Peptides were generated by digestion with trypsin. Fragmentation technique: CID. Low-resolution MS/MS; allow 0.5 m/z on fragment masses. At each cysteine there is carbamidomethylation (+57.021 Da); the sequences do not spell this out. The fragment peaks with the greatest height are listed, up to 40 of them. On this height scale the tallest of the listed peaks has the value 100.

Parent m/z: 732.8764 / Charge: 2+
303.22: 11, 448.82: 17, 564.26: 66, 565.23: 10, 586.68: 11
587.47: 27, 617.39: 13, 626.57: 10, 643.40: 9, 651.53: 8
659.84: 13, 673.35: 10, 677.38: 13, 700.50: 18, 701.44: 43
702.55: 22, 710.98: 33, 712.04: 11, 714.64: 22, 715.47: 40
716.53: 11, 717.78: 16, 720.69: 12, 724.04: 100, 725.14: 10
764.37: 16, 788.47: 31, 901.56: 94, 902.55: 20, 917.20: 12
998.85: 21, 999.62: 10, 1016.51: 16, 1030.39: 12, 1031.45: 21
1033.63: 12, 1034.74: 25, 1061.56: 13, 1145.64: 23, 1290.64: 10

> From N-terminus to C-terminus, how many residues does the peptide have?
It contains 12 residues.

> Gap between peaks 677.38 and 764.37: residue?
The gap amounts to 86.99; the matching residue is serine (S) at residue mass 87.03.

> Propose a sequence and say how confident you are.
YREDLSPSITQR (99%)

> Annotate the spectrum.
m/z 303.22: y(2) or b(2)-NH3
m/z 564.26: b(4)
m/z 565.23: b(4)+i
m/z 651.53: y(11)^2
m/z 677.38: b(5)
m/z 701.44: y(6)
m/z 702.55: y(6)+i
m/z 724.04: precursor-H2O^2
m/z 764.37: b(6)
m/z 788.47: y(7)
m/z 901.56: y(8)
m/z 902.55: y(8)+i
m/z 1016.51: y(9)
m/z 1061.56: b(9)
m/z 1145.64: y(10)
m/z 1290.64: b(11)

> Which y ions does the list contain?
y6, y7, y8, y9, y10 and y11.

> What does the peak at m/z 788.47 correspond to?
Identity of m/z 788.47: y(7) - the last 7 residues (SPSITQR), charge 1+.